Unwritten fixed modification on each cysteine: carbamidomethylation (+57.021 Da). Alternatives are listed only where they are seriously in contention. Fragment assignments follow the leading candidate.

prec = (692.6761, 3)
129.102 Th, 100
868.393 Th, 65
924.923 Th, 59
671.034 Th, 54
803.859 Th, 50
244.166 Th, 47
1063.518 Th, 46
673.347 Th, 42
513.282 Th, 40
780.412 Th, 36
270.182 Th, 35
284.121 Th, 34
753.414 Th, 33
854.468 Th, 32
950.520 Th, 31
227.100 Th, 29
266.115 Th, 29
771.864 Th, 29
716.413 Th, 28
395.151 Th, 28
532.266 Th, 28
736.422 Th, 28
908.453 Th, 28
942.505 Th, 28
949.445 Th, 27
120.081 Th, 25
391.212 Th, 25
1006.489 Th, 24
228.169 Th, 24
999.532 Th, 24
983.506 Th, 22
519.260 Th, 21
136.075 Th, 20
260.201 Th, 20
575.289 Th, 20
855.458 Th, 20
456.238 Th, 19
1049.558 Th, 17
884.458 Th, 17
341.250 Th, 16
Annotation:
* 120.081 = imm F
* 129.102 = y1-H2O
* 228.169 = b2
* 244.166 = y2
* 266.115 = int EGP-H2O
* 284.121 = int EGP
* 341.250 = b3
* 532.266 = y10++
* 575.289 = b11-H2O++
* 753.414 = b7
* 771.864 = y15-CH4SO++
* 780.412 = y7
* 803.859 = y15++
* 868.393 = y16++
* 884.458 = b8
* 924.923 = y17++
* 942.505 = y9-CH4SO
* 1006.489 = y9
* 1063.518 = y10
Putative peptide: VKIEGPEMEGPEGGFKM(+15.99)PK
Chance of being right: 99%
Alternatives: n/a
Modifications: oxidation on M17
Elemental formula: C91H146N22O29S2
Matched intensity: 55%
Organism: Cyprinus carpio
Order taken from the database: V1-K2, G5-E7, P11-E12, G13-M17, P18-K19

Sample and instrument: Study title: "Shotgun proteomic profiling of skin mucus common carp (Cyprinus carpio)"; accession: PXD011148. The sample material stems from Cyprinus carpio. Sample details: material: skin mucus; treatment: non-exposed control; group: non-exposed control. Proteins were subjected to digestion with trypsin. The peptides were measured on TripleTOF 5600.